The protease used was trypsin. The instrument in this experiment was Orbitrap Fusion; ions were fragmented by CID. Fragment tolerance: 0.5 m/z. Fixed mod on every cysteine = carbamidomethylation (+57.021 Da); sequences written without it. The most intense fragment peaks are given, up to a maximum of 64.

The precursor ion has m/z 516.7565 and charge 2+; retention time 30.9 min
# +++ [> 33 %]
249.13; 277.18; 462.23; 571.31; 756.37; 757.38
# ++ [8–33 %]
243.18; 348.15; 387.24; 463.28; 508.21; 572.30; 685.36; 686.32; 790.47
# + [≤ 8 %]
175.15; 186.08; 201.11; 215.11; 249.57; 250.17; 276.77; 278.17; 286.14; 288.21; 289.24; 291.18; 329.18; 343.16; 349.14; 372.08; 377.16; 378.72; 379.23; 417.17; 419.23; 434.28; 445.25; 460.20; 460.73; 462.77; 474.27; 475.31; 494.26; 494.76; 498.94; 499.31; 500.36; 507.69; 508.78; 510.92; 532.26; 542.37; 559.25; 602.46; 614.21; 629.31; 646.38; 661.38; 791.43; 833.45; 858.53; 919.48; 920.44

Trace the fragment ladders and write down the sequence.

Since the precursor at m/z 516.7565 has charge 2+, its neutral mass is 1031.498 Da.

With water plus a proton (19.018) as the starting point, the y ladder from the C-terminus reads:
y1 175.15: +156.13 = R
y3 387.24: +212.09 = perhaps D + P, or L/I + V (order unknown)
y4 474.27: +87.03 = S
y5 571.31: +97.04 = P
y6 685.36: +114.05 = N
y7 756.37: +71.01 = A
y8 919.48: +163.11 = Y
Going from the last y ion to the whole peptide (MH+): 113.03 = L/I

b ladder as read from the N-terminus, with a proton (1.007) as the base:
b2 277.18: +276.17 = perhaps E + F, or E + M(+15.99), or L/I + Y (order unknown)
b3 348.15: +70.97 = A
b4 462.23: +114.08 = N
b5 559.25: +97.02 = P
b6 646.38: +87.13 = S
b8 858.53: +212.15 = perhaps D + P, or L/I + V (order unknown)
Between the last b ion and the whole peptide (MH+ - H2O): 155.97 = R

Result: LYANPS{212.15}R, incomplete where a mass is shown. I and L are not distinguished.

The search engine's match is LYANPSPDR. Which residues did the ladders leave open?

212.15 = PD (calculated 212.080)
Its calculated mass is 1031.504 Da, and the precursor gives 1031.498.

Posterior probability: 0.99
Peak assignments: y1 at 175.15 | a2 at 249.13 | b2 at 277.18 | y5^2 at 286.14 | y6^2 at 343.16 | b3 at 348.15 | y7^2 at 378.72 | y3 at 387.24 | a4 at 434.28 | b4-17 at 445.25 | y8^2 at 460.20 | b4 at 462.23 | y4 at 474.27 | b5 at 559.25 | y5 at 571.31 | y5 M+1 at 572.30 | b6-17 at 629.31 | b6 at 646.38 | y6 at 685.36 | y6 M+1 at 686.32 | y7 at 756.37 | y7 M+1 at 757.38 | b8 at 858.53 | y8 at 919.48 | y8 M+1 at 920.44